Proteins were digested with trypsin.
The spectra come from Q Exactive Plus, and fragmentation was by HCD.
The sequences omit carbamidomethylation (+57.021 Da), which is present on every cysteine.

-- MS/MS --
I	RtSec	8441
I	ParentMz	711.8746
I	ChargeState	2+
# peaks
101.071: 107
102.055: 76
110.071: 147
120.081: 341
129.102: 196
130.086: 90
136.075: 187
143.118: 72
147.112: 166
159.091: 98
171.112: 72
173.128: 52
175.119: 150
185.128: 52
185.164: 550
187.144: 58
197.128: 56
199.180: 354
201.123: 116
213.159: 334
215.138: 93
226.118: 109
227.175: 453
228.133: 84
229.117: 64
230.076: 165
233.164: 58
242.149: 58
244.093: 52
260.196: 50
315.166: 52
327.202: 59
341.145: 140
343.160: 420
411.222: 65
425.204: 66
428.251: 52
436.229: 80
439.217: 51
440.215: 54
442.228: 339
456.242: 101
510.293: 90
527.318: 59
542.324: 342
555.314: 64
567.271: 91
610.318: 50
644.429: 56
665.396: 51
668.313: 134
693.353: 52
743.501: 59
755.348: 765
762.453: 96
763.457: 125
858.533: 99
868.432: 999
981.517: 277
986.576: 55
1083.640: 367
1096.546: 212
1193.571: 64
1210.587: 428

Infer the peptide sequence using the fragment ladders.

Precursor: m/z 711.8746; charge: 2+; neutral mass: 1421.735 Da.

y ions: C-terminus first, starting mass water plus a proton (19.018):
y1 175.119: +156.101 = R
y3 436.229: +261.110 = a gap that could be F + N
y4 567.271: +131.042 = M
y5 668.313: +101.042 = T
y6 755.348: +87.035 = S
y7 868.432: +113.084 = L/I
y8 981.517: +113.085 = L/I
y9 1096.546: +115.029 = D
y10 1210.587: +114.041 = N
From the end of the y ladder to the whole peptide (MH+): 212.15 = a gap that could be L/I + V

Start at 1.007 (a proton) and follow the b series from the N-terminus:
b2 213.159: +212.152 = a gap that could be L/I + V
b3 327.202: +114.043 = N
b4 442.228: +115.026 = D
b5 555.314: +113.086 = L/I

Together the steps give [212.152 Da]NDLLSTM[261.110 Da]R, with each open stretch written as its mass. Mass does not tell L from I, so L stands for either.

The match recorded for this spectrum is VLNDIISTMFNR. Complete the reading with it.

- VL: calculated 212.152, observed 212.152
- FN: calculated 261.111, observed 261.110
Whole peptide: calculated 1421.734 Da, measured 1421.735.

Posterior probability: 99%
Peak labels:
| m/z | ion |
|---|---|
| 120.081 | imm(F) |
| 173.128 | int(IS-CO) |
| 175.119 | y1+ |
| 185.164 | a2+ |
| 199.180 | int(II-CO) |
| 201.123 | int(IS) |
| 213.159 | b2+ |
| 227.175 | int(II) |
| 228.133 | int(LN) |
| 229.117 | int(DI) |
| 230.076 | int(ND) |
| 327.202 | b3+ |
| 343.160 | int(LND) |
| 425.204 | b4-NH3+ |
| 436.229 | y3+ |
| 442.228 | b4+ |
| 456.242 | int(LNDI) |
| 527.318 | a5+ |
| 555.314 | b5+ |
| 567.271 | y4+ |
| 668.313 | y5+ |
| 755.348 | y6+ |
| 868.432 | y7+ |
| 981.517 | y8+ |
| 1096.546 | y9+ |
| 1210.587 | y10+ |